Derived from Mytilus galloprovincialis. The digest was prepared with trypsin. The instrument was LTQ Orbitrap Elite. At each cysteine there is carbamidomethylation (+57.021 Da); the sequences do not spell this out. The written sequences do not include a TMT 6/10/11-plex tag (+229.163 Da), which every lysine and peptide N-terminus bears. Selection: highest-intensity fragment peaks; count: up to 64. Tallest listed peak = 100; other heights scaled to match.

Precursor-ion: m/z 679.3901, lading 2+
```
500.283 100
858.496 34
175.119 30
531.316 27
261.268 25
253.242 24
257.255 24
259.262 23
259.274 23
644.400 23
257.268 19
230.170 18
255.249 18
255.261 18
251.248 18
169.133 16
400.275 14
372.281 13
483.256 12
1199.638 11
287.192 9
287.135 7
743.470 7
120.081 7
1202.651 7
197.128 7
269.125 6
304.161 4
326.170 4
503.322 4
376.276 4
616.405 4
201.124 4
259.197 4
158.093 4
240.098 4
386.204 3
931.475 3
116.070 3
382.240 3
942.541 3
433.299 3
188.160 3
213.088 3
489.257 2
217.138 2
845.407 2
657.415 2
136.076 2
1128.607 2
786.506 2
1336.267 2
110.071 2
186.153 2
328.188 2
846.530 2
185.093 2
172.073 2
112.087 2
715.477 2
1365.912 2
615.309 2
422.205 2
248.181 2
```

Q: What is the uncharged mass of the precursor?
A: 1356.766 Da = 2 × (m/z − 1.00728).

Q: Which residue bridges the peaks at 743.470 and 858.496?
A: Subtraction gives 115.026, which matches the residue mass of aspartate (D) (115.027).

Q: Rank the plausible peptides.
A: GLMLVDPVER
Conf.: very strong

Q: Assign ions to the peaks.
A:
- 112.087: immonium R-NH3
- 158.093: y1-NH3
- 169.133: int. PV-CO
- 175.119: y1
- 185.093: int. DP-CO
- 197.128: int. PV
- 213.088: int. DP
- 230.170: tag ion
- 259.197: a1
- 287.135: y2-NH3
- 287.192: b1
- 304.161: y2
- 326.170: int. PVE
- 328.188: int. LVD
- 372.281: a2
- 386.204: y3-NH3
- 400.275: b2
- 483.256: y4-NH3
- 500.283: y4
- 503.322: a3
- 531.316: b3
- 615.309: y5
- 616.405: a4
- 644.400: b4
- 715.477: a5
- 743.470: b5
- 858.496: b6

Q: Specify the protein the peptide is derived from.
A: Ras modification protein ERF4 (MGAL_10B035129, A0A8B6BKG7), residues 112 to 121.

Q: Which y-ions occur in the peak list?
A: y1, y2, y4 and y5.